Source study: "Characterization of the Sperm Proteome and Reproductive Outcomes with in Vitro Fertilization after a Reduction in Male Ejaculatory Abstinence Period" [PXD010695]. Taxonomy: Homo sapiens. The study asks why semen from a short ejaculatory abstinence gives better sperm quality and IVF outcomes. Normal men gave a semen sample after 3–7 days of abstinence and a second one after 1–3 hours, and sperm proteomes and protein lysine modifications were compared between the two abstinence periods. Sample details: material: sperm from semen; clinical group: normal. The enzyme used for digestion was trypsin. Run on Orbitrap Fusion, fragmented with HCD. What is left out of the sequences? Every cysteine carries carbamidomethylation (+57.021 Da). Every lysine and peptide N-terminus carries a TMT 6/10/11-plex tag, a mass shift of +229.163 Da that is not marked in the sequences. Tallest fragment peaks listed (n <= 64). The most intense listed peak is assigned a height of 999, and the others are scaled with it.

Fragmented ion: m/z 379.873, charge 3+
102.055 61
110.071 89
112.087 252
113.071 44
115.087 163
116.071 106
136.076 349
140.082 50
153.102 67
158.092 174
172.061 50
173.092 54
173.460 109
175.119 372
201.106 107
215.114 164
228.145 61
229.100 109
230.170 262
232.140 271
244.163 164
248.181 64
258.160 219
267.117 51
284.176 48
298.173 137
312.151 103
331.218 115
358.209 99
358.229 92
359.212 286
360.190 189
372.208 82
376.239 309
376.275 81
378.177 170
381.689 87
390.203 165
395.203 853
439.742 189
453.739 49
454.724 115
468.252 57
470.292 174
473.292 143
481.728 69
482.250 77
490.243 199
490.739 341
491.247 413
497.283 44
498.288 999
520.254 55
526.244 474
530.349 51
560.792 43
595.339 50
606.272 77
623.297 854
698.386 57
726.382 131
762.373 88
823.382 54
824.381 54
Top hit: ERPMYGR [secure, 99%]
Modifications: only the fixed ones | Calculated mass: 1136.5964 Da | Intensity explained: 64% | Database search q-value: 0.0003 | Protein match: Emerin (EMD, P50402) | Position in protein: 151-157 | Taxon: Homo sapiens | Order taken from the database: none
Peak identities:
102.055 E immonium
112.087 R-NH3 immonium
136.076 Y immonium
158.092 y(1)-NH3
175.119 y(1)
201.106 int. PM-CO
215.114 y(2)-NH3
229.100 int. PM
230.170 intact tag
232.140 y(2)
258.160 b(2)++
298.173 b(3)-NH3++
312.151 y(5)++
331.218 a(1)
359.212 b(1)
372.208 b(4)++
378.177 y(3)-NH3
381.689 y(6)-NH3++
390.203 y(6)++
395.203 y(3)
453.739 b(5)++
482.250 b(6)++
498.288 b(2)-NH3
526.244 y(4)
595.339 b(3)-NH3
606.272 y(5)-NH3
623.297 y(5)
726.382 b(4)-NH3
762.373 y(6)-NH3